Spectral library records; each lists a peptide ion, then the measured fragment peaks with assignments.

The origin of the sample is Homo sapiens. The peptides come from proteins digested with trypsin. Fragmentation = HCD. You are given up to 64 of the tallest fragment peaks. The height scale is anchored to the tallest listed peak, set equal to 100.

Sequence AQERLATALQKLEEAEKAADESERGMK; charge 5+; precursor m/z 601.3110
212.048 [90] 213.087 [41] 215.138 [17] 217.097 [40] 226.118 [19]
226.155 [43] 230.058 [73] 233.128 [20] 234.144 [45] 235.108 [39]
240.134 [68] 242.149 [15] [int(LQ)] 243.130 [17] [b4^2+] 244.165 [100] 249.091 [16]
266.160 [43] 325.132 [40] 377.209 [16] 474.562 [17] [y13^3+] 508.997 [18]
509.320 [20] 511.733 [39] [y9^2+] 547.252 [68] [y10^2+] 597.906 [22] [precursor-NH3^5+] 598.105 [18] [precursor-NH3^5+ isotope]
598.312 [21] 611.300 [42] [y11^2+] 629.878 [20] 640.982 [37] [y17^3+] 646.337 [17]
669.368 [47] [b6] 677.994 [19] 678.329 [37] 682.357 [18] 684.334 [17]
701.609 [15] 701.858 [21] 702.111 [42] 706.374 [17] 707.347 [48] [y6]
711.341 [42] [y13^2+] 715.345 [18] 722.035 [19] 725.368 [16] 735.919 [68]
736.406 [37] 745.373 [19] 752.401 [17] [b7-H2O] 756.441 [15] 770.408 [51] [b7]
806.435 [16] 840.381 [50] [y15^2+] 841.439 [73] [b8] 871.518 [18] 872.530 [31]
891.459 [19] [b16^2+] 896.919 [57] [y16^2+] 943.441 [15] 951.421 [19] [y8] 954.530 [44] [b9]
960.952 [15] [y17^2+] 1022.457 [52] [y9] 1082.593 [44] [b10] 1093.492 [50] [y10]
Estimated probability: 0.99

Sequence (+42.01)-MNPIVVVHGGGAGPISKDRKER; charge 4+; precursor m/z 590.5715
174.058 [25] [b1] 175.119 [36] [y1] 183.149 [35] [int(PI-CO)] 185.165 [6] [int(IV-CO)] 186.124 [8]
191.117 [14] 199.144 [9] [int(VV)] 211.144 [29] [int(PI)] 213.159 [7] [int(IV)] 237.134 [6] [int(VH)]
288.099 [10] [b2] 291.133 [6] 294.681 [8] [y4^2+] 305.206 [6] 310.212 [24] [int(PIV)]
320.196 [6] 325.187 [8] [int(NPI)] 374.249 [6] 409.281 [15] [int(PIVV)] 412.238 [9]
518.798 [15] [y20^4+] 519.049 [9] [y20^4+ isotope] 522.281 [57] [y15^3+] 538.794 [32] 539.045 [25]
555.303 [22] [y16^3+] 574.365 [9] 588.331 [18] [y17^3+] 593.841 [7] 603.308 [6]
621.349 [34] [y18^3+] 631.387 [29] 643.856 [11] 644.353 [17] 657.365 [7] [y12^2+]
659.043 [14] [y19^3+] 660.332 [8] 685.878 [20] [y13^2+] 691.396 [15] [y20^3+] 693.391 [12]
693.888 [21] 694.381 [7] 705.383 [7] [y14-H2O^2+] 705.884 [10] [y14-H2O^2+ isotope] 706.372 [6]
714.388 [100] [y14^2+] 732.435 [17] 744.905 [8] 766.405 [6] 774.410 [14] [y15-NH3^2+]
774.915 [18] [y15-NH3^2+ isotope] 775.423 [37] 782.917 [76] [y15^2+] 819.469 [22] 823.465 [9]
832.452 [39] [y16^2+] 837.447 [6] 881.984 [27] [y17^2+] 931.519 [21] [y18^2+] 948.518 [8]
987.432 [15] 988.076 [7] 1063.532 [9] 1134.574 [6]
Estimated probability: 0.99

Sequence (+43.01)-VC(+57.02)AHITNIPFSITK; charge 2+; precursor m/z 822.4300
115.087 [12] [a1] 120.081 [92] [F immonium] 129.103 [95] [y1-H2O] 130.086 [30] [y1-NH3] 133.043 [44] [C(cam) immonium]
136.075 [26] 143.081 [19] [b1] 147.113 [60] [y1] 159.092 [9] 159.112 [10]
167.081 [10] 171.113 [8] 173.128 [10] [int(SI-CO)] 175.119 [29] 185.092 [8]
187.108 [8] 199.108 [19] 201.123 [10] [int(SI)] 207.112 [8] 209.104 [8] [int(AH)]
212.103 [12] 215.139 [11] [int(IT)] 216.098 [8] [int(TN)] 217.134 [10] [int(PF-CO)] 223.154 [11] [int(HI-CO)]
226.118 [31] 226.155 [9] 227.103 [17] 230.150 [10] [y2-H2O] 245.129 [25] [int(PF)]
248.160 [83] [y2] 251.151 [21] [int(HI)] 278.153 [9] 283.140 [20] 303.113 [31] [b2]
314.148 [45] [int(PFS-H2O)] 332.160 [45] [int(PFS)] 361.246 [11] [y3] 369.135 [9] [int(C(+57.02)AH)] 387.135 [9]
427.235 [10] 440.209 [8] 448.277 [26] [y4] 458.171 [9] 468.206 [22]
483.213 [33] [a4] 511.209 [81] [b4] 543.265 [8] 566.368 [23] 571.256 [20]
579.330 [9] 624.294 [34] [b5] 635.869 [8] [y11^2+] 692.397 [100] [y6] 780.695 [9]
796.380 [8] 810.397 [21] 811.388 [19] [a7] 839.384 [42] [b7] 909.463 [28]
941.475 [8] 952.469 [68] [b8] 1020.568 [34] [y9] 1133.653 [22] [y10]
Estimated probability: 0.99